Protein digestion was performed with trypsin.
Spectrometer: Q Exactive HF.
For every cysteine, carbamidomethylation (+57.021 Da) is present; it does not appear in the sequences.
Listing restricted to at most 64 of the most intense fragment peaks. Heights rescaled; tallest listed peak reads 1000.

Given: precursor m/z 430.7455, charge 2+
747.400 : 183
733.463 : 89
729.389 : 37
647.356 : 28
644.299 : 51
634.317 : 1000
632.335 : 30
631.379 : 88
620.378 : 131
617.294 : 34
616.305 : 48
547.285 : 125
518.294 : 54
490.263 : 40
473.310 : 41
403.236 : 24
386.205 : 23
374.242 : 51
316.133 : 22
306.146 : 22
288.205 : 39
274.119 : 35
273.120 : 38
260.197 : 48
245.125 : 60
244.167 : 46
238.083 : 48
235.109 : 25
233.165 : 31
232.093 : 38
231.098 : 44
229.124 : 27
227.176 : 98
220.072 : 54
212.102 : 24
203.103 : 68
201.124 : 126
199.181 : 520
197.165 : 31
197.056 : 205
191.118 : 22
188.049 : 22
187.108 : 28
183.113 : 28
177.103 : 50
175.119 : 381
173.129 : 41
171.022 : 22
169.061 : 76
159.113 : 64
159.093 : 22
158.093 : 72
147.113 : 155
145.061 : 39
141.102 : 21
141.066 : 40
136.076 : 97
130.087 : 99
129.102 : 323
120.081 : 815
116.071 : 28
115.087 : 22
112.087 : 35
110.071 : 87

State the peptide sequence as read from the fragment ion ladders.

In neutral form, the 2+ precursor at m/z 430.7455 has a mass of 859.476 Da.

Here is the y series, read from the C-terminus and starting from water plus a proton (19.018):
y1 175.119: +156.101 = R
y ion 490.263: +315.144 = an unresolved gap
y ion 547.285: +57.022 = G
y ion 634.317: +87.032 = S
y ion 747.400: +113.083 = L/I
Difference between MH+ and the last y ion: 113.08 = L/I

Partial sequence: LLSG[gap 315.144]R. L = Leu or Ile.

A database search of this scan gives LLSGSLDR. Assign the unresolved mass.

SLD accounts for the 315.144 gap (calc. 315.143).
Peptide mass: 859.476 Da (calculated).

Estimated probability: 99%
Interpreted peaks:
| m/z | ion |
|---|---|
| 634.317 | y_6 |
| 199.181 | a_2 |
| 175.119 | y_1 |
| 747.400 | y_7 |
| 201.124 | int(LS) |
| 547.285 | y_5 |
| 227.176 | b_2 |
| 158.093 | y_1-NH3 |
| 616.305 | y_6-H2O |
| 173.129 | int(LS-CO) |
| 490.263 | y_4 |
| 145.061 | int(SG) |
| 232.093 | int(SGS) |
| 273.120 | y_2-NH3 |
| 729.389 | y_7-H2O |
| 112.087 | imm(R-NH3) |
| 617.294 | y_6-NH3 |
| 183.113 | int(LS-H2O) |
| 386.205 | y_3-NH3 |